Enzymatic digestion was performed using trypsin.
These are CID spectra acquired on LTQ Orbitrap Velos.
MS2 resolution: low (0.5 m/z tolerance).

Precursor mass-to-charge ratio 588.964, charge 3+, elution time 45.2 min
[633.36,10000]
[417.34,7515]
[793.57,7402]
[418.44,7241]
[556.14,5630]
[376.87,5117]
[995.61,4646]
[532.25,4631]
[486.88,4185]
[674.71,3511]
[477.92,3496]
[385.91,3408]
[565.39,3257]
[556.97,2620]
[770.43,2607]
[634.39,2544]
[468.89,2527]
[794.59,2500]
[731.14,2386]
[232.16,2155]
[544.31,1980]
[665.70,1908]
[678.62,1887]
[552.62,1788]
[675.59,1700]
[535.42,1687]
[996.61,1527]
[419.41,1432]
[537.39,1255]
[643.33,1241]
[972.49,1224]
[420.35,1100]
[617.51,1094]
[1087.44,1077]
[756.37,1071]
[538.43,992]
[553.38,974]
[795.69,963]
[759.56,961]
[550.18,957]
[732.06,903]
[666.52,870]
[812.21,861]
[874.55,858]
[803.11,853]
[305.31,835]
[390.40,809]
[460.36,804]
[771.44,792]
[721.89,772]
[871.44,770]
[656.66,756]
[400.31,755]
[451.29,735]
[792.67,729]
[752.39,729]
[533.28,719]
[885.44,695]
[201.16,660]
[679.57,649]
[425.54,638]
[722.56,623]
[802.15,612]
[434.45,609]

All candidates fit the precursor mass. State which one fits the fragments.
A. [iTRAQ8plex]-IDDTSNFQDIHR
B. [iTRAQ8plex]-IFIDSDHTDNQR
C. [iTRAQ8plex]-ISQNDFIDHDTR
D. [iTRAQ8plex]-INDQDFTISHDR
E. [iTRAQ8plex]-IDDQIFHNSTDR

B ([iTRAQ8plex]-IFIDSDHTDNQR). The number of matched b and y ions is 5 for A, 19 for B, 6 for C, 5 for D and 5 for E.

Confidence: high, 99%
Identified fragments:
376.87: y6-H2O^2
385.91: y6^2
390.40: a1
400.31: y3-NH3
417.34: y3
434.45: y7-H2O^2
477.92: y8-H2O^2
486.88: y8^2
532.25: y4
533.28: y4 isotope
535.42: y9-H2O^2
537.39: a2
544.31: y9^2
565.39: b2
617.51: b8^2
633.36: y5
634.39: y5 isotope
674.71: y11^2 or b9^2
678.62: b3
679.57: b3 isotope
752.39: y6-H2O
770.43: y6
771.44: y6 isotope
793.57: b4
794.59: b4 isotope
885.44: y7
972.49: y8
995.61: b6
996.61: b6 isotope
1087.44: y9